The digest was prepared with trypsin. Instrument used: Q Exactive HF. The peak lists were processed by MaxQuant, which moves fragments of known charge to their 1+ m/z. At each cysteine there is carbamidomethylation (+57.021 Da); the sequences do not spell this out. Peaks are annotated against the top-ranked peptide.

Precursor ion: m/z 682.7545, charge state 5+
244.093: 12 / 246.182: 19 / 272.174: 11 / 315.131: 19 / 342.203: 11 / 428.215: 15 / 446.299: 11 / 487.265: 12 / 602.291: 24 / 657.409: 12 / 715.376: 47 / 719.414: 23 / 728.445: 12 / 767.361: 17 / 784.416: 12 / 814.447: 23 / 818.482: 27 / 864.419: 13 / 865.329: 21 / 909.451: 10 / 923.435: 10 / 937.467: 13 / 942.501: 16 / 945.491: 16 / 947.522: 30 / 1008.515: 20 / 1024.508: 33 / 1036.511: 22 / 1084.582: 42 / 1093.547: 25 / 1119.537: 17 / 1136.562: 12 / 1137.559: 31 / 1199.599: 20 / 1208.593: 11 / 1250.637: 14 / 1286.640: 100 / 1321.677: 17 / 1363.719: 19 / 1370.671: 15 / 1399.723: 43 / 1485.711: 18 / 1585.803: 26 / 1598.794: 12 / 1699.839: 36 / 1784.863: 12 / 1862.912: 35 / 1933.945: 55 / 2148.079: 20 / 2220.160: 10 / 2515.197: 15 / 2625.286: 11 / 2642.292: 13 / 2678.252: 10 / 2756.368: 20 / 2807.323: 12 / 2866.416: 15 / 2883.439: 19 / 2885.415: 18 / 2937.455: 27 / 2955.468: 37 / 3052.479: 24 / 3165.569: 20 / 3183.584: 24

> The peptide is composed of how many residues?
30 residues in total.

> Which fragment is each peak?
[(244.093, "int(DAG)"), (246.182, "y2"), (315.131, "int(DAGA)"), (342.203, "int(LLD)"), (446.299, "y4"), (719.414, "y6"), (818.482, "y7"), (947.522, "y8"), (1084.582, "y9"), (1199.599, "y10"), (1286.640, "y11"), (1363.719, "b13"), (1399.723, "y12"), (1585.803, "y13"), (1699.839, "y14"), (1862.912, "y15"), (1933.945, "y16"), (2148.079, "y18"), (2515.197, "y21"), (2625.286, "y22-18"), (2756.368, "y23"), (2866.416, "y25-18"), (2937.455, "y26-18"), (2955.468, "y26"), (3052.479, "y27-18"), (3165.569, "y28-18"), (3183.584, "y28")]

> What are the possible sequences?
1. LLLDAGAIKDDHTLAYNWISDHEVSWSLVK (98%)

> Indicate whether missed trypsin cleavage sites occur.
Missed sites: 1, after K9.

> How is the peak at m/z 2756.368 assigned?
The peak at m/z 2756.368 is assigned to y23, which represents the last 23 residues (IKDDHTLAYNWISDHEVSWSLVK), charge 1+.